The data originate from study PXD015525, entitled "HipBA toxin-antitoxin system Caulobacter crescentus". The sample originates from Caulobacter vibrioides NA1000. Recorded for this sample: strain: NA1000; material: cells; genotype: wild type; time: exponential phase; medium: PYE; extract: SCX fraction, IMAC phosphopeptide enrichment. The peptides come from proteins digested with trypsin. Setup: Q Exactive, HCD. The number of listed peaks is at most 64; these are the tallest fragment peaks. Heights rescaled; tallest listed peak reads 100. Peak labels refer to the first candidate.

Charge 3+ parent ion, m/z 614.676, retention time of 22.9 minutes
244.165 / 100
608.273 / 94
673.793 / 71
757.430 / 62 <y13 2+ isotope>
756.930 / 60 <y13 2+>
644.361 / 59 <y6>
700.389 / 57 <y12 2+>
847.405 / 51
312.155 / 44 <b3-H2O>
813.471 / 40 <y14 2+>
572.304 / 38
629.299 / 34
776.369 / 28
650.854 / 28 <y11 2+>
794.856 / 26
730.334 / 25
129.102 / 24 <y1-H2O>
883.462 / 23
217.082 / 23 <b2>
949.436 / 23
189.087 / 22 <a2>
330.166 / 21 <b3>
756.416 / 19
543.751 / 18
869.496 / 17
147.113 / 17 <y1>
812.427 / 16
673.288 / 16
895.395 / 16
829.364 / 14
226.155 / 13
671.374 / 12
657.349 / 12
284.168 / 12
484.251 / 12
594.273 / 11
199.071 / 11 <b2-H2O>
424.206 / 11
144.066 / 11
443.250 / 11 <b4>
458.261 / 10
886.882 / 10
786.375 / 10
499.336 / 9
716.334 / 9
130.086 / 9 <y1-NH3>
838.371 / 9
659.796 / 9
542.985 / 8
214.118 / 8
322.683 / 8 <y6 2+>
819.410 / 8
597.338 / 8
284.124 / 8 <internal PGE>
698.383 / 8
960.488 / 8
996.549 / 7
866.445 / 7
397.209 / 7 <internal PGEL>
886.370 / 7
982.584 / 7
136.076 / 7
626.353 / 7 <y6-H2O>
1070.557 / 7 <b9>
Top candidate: DTLLVGREWKPGELTK, 90%
Modified residues: none; Theoretical neutral mass: 1841.0047 Da; Explained intensity: 37%; Backbone bonds with an ion: 7 of 15; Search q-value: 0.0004; Source protein: Serine protease, peptidase family S9A (CCNA_03802, A0A0H3CD87); Location: 214-229; Species: Caulobacter vibrioides; Precursor neutral mass: 1841.006 Da